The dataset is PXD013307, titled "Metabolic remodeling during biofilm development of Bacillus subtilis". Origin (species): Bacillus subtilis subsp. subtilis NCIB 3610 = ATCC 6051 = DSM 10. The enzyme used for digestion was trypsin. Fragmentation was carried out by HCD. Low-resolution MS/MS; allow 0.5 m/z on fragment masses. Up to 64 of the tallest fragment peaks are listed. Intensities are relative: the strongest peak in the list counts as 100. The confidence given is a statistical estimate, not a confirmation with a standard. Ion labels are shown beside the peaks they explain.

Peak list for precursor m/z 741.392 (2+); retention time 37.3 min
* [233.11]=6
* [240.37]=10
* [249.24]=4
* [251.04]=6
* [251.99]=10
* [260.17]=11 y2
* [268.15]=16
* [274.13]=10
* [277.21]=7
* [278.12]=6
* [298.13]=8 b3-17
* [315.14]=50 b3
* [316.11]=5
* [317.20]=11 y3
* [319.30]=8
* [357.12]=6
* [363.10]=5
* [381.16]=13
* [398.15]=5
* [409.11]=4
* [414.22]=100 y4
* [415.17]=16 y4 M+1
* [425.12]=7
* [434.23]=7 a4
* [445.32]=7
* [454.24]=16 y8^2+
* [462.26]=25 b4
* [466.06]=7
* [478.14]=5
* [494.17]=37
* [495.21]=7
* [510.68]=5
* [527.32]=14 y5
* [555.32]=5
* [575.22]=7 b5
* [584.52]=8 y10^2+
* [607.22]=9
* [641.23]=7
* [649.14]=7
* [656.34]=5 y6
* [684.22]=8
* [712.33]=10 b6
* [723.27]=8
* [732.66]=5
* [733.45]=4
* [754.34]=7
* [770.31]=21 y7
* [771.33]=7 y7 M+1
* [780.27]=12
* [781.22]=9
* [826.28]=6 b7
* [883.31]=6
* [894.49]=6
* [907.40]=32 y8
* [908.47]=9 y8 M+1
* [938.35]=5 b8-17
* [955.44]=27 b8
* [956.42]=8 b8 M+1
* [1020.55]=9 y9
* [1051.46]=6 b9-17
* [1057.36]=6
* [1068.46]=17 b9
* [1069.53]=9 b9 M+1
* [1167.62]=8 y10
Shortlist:
1. NAEFIHNEIPGIK - 99%
Mods: none; Molecular formula: C67H104N18O20; Share of listed intensity explained: 60%; Backbone bonds with an ion: 9 of 12; Protein: Bifunctional homocysteine S-methyltransferase/5,10-methylenetetrahydrofolate reductase (yitJ, O06745); Position in protein: 527-539; Observed mass: 1480.769 Da